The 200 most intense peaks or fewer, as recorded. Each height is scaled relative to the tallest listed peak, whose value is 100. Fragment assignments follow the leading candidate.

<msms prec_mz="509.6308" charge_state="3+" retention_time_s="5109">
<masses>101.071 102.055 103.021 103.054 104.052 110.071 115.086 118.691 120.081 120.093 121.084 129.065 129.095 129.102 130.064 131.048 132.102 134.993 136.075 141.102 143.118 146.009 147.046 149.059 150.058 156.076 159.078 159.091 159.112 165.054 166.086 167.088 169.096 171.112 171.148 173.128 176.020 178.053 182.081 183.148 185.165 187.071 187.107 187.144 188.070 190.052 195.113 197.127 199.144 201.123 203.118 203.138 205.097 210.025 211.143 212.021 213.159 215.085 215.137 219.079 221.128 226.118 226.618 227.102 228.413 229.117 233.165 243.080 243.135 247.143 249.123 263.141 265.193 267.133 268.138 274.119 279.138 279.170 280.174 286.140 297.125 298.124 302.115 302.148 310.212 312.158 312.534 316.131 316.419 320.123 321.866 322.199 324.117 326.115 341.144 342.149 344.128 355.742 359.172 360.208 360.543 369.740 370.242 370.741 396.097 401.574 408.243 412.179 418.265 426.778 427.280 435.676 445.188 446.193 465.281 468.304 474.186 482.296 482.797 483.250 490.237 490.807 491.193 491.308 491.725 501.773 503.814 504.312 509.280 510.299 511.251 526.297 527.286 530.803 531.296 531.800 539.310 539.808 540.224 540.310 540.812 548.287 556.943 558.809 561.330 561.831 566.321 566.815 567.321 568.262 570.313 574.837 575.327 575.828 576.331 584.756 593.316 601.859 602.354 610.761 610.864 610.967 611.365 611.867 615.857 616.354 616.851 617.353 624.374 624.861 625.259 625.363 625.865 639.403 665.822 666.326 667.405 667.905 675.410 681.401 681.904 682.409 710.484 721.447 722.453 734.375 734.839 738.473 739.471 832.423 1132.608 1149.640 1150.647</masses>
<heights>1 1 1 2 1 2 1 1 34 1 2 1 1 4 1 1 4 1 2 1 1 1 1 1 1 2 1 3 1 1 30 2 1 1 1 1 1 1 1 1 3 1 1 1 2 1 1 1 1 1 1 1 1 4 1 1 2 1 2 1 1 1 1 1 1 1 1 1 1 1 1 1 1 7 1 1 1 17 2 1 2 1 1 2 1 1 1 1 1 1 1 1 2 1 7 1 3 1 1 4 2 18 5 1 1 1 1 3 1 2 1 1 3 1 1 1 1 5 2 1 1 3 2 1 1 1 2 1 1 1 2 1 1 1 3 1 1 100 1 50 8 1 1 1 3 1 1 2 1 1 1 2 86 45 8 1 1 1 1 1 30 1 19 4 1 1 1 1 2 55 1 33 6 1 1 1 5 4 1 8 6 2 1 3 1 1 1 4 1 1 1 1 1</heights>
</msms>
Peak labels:
166.086 → y1
279.170 → y2
639.403 → b6
738.473 → b7
369.740 → b7^2
418.265 → b8^2
482.296 → b9^2
539.808 → b10^2
1149.640 → b11
575.327 → b11^2
624.861 → b12^2
681.401 → b13^2
721.447 → b7-NH3
530.803 → b10-H2O^2
531.296 → b10-NH3^2
566.321 → b11-H2O^2
566.815 → b11-NH3^2
615.857 → b12-H2O^2
616.354 → b12-NH3^2
143.118 → int. AV-CO
159.078 → int. DA-CO
171.112 → int. AV
171.148 → int. VV-CO
185.165 → int. VL-CO
187.071 → int. DA
197.127 → int. VP
199.144 → int. VV
213.159 → int. VL
226.118 → int. PQ
286.140 → int. DAV
341.144 → int. PQD
412.179 → int. PQDA
511.251 → int. PQDAV
101.071 → imm(Q)
120.081 → imm(F)
121.084 → imm(F) iso1
167.088 → y1 iso1
280.174 → y2 iso1
342.149 → int. PQD iso1
370.242 → b7^2 iso1
370.741 → b7^2 iso2
482.797 → b9^2 iso1
531.800 → b10-NH3^2 iso1
540.310 → b10^2 iso1
540.812 → b10^2 iso2
567.321 → b11-NH3^2 iso1
575.828 → b11^2 iso1
576.331 → b11^2 iso2
616.851 → b12-NH3^2 iso1
617.353 → b12-NH3^2 iso2
625.363 → b12^2 iso1
625.865 → b12^2 iso2
681.904 → b13^2 iso1
682.409 → b13^2 iso2
722.453 → b7-NH3 iso1
739.471 → b7 iso1
1150.647 → b11 iso1
First choice: RRAVGVVPQDAVLF
Probability correct: 90%
Also possible: none in contention
Chemical formula: C69H115N21O18 | Calculated mass: 1525.8729 Da | Mass error: -1.5 ppm | Intensity explained: 74% | Backbone bonds with an ion: 8 of 13 | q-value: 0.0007 | From protein: Iron-sulfur clusters transporter ABCB7, mitochondrial (ABCB7, O75027) | Protein positions: 545-558 | Organism: Homo sapiens | Order not fixed by the main ion series: R1-V6

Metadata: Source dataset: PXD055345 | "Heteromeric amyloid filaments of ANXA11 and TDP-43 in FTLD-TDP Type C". The analysed material came from Homo sapiens. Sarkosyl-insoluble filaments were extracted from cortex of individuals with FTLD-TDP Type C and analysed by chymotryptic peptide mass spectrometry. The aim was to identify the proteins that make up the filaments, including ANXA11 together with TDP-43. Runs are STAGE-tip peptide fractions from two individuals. Conditions of this sample: material: prefrontal cortex, sarkosyl-insoluble filament extract; clinical group: FTLD-TDP type C; extract: sarkosyl-insoluble, chymotrypsin digest; fraction: 1. enzyme=chymotrypsin. The peptide ions were fragmented by HCD; the mass spectrometer was Q Exactive Plus.